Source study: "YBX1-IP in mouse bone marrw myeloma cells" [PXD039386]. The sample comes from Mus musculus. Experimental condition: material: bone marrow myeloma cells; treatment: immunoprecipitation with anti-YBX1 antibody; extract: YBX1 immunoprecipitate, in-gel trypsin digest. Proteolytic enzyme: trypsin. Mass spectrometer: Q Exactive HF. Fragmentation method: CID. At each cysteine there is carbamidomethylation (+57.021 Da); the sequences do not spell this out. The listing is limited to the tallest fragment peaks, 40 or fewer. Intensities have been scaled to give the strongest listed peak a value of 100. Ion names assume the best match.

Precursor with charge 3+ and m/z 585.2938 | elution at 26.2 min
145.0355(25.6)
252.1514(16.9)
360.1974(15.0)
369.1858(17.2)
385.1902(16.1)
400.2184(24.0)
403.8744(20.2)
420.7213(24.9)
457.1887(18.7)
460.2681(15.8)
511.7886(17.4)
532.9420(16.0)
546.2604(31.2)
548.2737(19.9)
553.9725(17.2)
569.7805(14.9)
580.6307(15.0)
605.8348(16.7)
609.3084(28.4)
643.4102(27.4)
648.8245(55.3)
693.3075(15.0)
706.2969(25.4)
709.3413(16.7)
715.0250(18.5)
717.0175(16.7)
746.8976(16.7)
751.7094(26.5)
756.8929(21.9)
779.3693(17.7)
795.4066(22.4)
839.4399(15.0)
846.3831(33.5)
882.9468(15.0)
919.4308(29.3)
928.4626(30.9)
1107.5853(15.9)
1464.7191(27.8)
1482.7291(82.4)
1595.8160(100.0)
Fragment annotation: {"y(4)": 546.26, "y(6) +HY": 846.38, "y(10)²⁺": 648.82, "y(11) +W": 1482.73, "y(12) +L": 1595.82, "b(7)": 795.41, "y(11)-H2O": 1464.72}
Match: SALWSHLLHYQENR
Certainty: good, 90%
Mass error: -5.7 ppm; Explained intensity: 35%; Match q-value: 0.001; Taxon: Mus musculus; Observed mass: 1752.860 Da; Stretches of unproven order: S1-A2, S5-L7, H9-Y10, Q11-R14